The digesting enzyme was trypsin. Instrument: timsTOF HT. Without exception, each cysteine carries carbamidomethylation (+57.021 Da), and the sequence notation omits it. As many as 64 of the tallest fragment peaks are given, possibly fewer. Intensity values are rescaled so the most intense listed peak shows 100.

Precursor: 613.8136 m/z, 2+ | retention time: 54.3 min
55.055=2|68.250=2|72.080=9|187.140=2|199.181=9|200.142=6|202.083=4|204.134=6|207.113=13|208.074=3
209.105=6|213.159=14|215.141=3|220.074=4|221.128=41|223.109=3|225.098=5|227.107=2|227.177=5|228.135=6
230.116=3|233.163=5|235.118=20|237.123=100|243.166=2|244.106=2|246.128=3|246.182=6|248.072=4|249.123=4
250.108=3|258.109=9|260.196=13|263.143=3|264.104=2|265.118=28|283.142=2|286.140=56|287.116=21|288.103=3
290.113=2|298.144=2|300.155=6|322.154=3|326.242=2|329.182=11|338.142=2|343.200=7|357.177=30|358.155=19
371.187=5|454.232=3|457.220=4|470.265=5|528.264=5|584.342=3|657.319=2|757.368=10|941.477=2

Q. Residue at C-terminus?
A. Methionine [M].

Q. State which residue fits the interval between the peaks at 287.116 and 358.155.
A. Subtraction gives 71.039, which matches the residue mass of alanine (A) (71.037).

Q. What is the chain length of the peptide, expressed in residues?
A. It has 12 residues.

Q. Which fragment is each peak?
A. 72.080: immonium V | 258.109: ADA internal | 286.140: b3+ | 287.116: y2+ | 300.155: DAL internal | 329.182: a4+ | 343.200: LTQ internal | 357.177: b4+ | 358.155: y3+ | 457.220: y4+ | 470.265: b5+ | 528.264: y5+ | 757.368: y7+ | 941.477: y9+

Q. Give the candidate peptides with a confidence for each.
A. VADALTQAVAHM
How sure: 0.99